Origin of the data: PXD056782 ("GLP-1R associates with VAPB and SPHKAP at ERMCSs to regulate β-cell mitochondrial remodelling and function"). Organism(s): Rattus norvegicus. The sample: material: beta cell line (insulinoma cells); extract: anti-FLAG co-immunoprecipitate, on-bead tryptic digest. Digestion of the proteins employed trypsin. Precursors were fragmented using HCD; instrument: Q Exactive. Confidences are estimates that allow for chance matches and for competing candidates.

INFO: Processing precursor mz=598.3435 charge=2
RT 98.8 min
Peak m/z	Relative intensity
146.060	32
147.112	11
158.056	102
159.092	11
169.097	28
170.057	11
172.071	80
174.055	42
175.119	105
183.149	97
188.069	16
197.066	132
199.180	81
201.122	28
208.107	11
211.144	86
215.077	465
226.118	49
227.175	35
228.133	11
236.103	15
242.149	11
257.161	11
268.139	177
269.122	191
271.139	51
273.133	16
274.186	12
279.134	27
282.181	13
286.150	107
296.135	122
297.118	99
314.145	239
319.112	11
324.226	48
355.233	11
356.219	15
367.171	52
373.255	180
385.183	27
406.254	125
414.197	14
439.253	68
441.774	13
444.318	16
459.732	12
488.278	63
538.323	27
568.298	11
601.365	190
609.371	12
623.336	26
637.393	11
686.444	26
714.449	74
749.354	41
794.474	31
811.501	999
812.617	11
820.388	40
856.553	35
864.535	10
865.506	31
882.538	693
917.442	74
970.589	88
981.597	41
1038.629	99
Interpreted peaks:
m/z 175.119: y1 +R
m/z 274.186: y2 +V
m/z 373.255: y3 +V
m/z 488.278: y4 +D
m/z 601.365: y5 +I
m/z 714.449: y6 +I
m/z 811.501: y7 +P
m/z 406.254: y7²⁺
m/z 882.538: y8 +A
m/z 441.774: y8²⁺
m/z 981.597: y9 +V
m/z 1038.629: y10 +G
m/z 158.056: b1 +(carb)-N
m/z 215.077: b2 +G
m/z 314.145: b3 +V
m/z 385.183: b4 +A
m/z 257.161: y2-NH3
m/z 794.474: y7-NH3
m/z 864.535: y8-H2O
m/z 865.506: y8-NH3
m/z 197.066: b2-H2O
m/z 296.135: b3-H2O
m/z 297.118: b3-NH3
m/z 367.171: b4-H2O
m/z 286.150: a3
m/z 169.097: int(AP)
m/z 183.149: int(PI-CO)
m/z 199.180: int(II-CO)
m/z 211.144: int(PI)
m/z 227.175: int(II)
m/z 228.133: int(GVA)
m/z 282.181: int(API)
m/z 324.226: int(PII)
m/z 439.253: int(PIID)
m/z 538.323: int(PIIDV)
m/z 637.393: int(PIIDVV)
Proposed peptides:
#1 (carb)-NGVAPIIDVVR (prob. 0.80)
Observed mass: 1194.672 Da